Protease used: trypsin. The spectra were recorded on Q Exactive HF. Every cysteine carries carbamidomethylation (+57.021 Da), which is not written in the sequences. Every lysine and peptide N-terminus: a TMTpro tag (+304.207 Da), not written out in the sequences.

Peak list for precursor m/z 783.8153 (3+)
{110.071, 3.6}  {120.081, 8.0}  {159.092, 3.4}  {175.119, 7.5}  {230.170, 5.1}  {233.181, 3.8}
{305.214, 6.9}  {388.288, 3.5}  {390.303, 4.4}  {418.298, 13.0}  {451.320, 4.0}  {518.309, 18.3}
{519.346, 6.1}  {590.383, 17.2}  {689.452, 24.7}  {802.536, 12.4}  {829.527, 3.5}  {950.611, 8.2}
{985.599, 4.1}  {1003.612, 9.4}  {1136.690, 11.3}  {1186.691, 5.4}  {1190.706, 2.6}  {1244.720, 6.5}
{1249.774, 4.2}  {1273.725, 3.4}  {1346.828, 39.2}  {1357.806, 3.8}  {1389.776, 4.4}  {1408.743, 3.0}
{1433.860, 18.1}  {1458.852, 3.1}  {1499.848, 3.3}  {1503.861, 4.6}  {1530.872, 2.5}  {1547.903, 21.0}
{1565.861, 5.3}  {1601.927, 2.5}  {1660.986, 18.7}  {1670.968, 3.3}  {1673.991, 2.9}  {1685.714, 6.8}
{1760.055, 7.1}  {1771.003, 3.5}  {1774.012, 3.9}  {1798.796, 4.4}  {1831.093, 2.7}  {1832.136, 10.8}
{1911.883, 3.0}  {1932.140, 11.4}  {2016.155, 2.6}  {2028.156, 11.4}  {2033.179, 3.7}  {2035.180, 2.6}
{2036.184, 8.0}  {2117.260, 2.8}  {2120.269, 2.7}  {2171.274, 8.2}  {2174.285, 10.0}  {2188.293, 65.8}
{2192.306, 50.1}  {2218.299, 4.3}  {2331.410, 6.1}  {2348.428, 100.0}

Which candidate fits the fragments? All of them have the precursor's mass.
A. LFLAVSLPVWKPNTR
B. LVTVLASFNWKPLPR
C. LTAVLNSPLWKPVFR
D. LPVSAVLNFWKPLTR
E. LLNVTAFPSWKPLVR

C
Matched b and y ions: 3 for A, 3 for B, 19 for C, 3 for D and 4 for E.

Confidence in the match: secure, 99%
Peak assignments: imm. F at 120.081, imm. W at 159.092, y1 at 175.119, whole tag at 305.214, a1 at 390.303, b1 at 418.298, y4 at 518.309, b2 at 519.346, b3 at 590.383, b4 at 689.452, b5 at 802.536, internal-PLWK at 829.527, y5 at 950.611, b7-H2O at 985.599, b7 at 1003.612, y6 at 1136.690, y7 at 1249.774, y8 at 1346.828, y9 at 1433.860, y10-NH3 at 1530.872, y10 at 1547.903, y11 at 1660.986, y12 at 1760.055, y13 at 1831.093, b11 at 1832.136, y14 at 1932.140